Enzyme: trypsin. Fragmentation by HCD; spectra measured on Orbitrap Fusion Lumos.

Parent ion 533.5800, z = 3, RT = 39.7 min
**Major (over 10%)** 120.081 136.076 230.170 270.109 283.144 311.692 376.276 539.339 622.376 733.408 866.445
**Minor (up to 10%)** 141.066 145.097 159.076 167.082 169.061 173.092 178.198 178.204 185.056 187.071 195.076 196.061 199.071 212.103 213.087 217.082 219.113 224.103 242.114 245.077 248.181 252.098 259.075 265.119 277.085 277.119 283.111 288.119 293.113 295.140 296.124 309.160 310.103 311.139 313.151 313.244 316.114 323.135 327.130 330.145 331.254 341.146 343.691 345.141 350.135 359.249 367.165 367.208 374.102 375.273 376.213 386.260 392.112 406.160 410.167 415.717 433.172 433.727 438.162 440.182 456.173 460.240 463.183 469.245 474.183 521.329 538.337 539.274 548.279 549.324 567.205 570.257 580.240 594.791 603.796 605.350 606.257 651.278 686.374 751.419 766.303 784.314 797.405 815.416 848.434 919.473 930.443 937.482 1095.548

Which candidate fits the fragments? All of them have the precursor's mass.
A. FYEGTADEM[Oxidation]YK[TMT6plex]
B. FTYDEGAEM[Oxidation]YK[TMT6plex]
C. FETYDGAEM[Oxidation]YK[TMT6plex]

FYEGTADEM[Oxidation]YK[TMT6plex], option A.

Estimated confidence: 99%
What each peak is: 539.339 y2 | 376.276 y1 | 136.076 imm. Y | 120.081 imm. F | 283.144 a2 | 622.376 y3-CH4SO | 230.170 tag ion | 866.445 y5-CH4SO | 270.109 int(EGT-H2O) | 311.692 y3-CH4SO 2+ | 311.139 b2 | 751.419 y4-CH4SO | 288.119 int(EGT) | 686.374 y3 | 937.482 y6-CH4SO | 245.077 int(DE) | 265.119 int(YE-CO) | 293.113 int(YE) | 187.071 int(EG) | 259.075 int(EM[Oxidation]-H2O) | 169.061 int(EG-H2O) | 521.329 y2-H2O | 392.112 int(DEM[Oxidation]) | 797.405 y4-H2O | 316.114 int(ADE) | 277.085 int(EM[Oxidation]) | 374.102 int(DEM[Oxidation]-H2O) | 141.066 int(GT-H2O) | 159.076 int(GT) | 350.135 int(YEG) | 930.443 y5 | 815.416 y4 | 784.314 b7 | 440.182 b3 | 345.141 int(GTAD) | 343.691 y3 2+ | 580.240 b5-H2O | 651.278 b6-H2O | 145.097 int(TA-CO) | 359.249 y1-NH3 | 766.303 b7-H2O | 173.092 int(TA) | 217.082 int(DE-CO) | 1095.548 y8-CH4SO